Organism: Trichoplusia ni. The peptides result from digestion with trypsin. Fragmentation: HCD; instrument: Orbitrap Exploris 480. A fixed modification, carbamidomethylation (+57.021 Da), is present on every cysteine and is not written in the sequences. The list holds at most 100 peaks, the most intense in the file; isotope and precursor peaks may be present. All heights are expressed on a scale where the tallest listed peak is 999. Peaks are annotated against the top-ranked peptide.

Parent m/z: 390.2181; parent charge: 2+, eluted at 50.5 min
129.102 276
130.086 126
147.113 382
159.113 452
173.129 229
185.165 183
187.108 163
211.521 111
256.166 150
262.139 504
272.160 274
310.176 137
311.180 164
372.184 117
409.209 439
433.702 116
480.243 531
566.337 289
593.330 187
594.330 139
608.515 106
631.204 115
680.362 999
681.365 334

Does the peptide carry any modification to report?
No, none.

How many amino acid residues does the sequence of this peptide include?
It has 7 residues.

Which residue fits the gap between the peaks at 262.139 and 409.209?
The residue mass of phenylalanine (F) is 147.068, which matches the gap of 147.070.

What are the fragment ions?
147.113	y1
262.139	y2
409.209	y3
480.243	y4
593.330	y5
680.362	y6
187.108	b2
129.102	y1-H2O
130.086	y1-NH3
159.113	a2
272.160	SIA internal
594.330	y5 13C
681.365	y6 13C

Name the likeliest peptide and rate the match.
VSIAFDK (confident)

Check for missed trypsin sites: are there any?
None.

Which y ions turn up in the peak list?
y1, y2, y3, y4, y5 and y6.